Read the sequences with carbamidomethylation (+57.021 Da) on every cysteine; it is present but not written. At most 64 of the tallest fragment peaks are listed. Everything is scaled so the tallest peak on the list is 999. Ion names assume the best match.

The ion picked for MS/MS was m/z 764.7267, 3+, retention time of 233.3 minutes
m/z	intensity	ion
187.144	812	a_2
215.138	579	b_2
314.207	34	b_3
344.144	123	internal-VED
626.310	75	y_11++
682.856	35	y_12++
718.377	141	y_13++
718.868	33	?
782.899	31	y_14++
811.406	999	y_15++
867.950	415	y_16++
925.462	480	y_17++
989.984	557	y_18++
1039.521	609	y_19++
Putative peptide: TLVEDIGEALGCGAYVAELRR - 90%
Chemical formula: C98H162N28O33S
Calculated mass: 2291.1580 Da
Precursor error: +0.1 ppm
Share of listed intensity explained: 99%
Bond coverage: 9 of 20
Source protein: tRNA pseudouridine synthase B (truB, A5W985)
Location: 182-202
Neutral mass: 2291.158 Da
Order not shown by the fragments: T1-L2, G11-R21

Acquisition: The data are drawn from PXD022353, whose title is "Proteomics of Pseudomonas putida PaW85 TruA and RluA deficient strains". The material is from Pseudomonas putida KT2440. The sample: strain: PaW85 (KT2440 isogenic); material: whole cells; genotype: rluA deletion; medium: M9 glucose + casamino acids; time: mid-log phase. Enzyme: trypsin. Mass spectrometer: LTQ Orbitrap XL.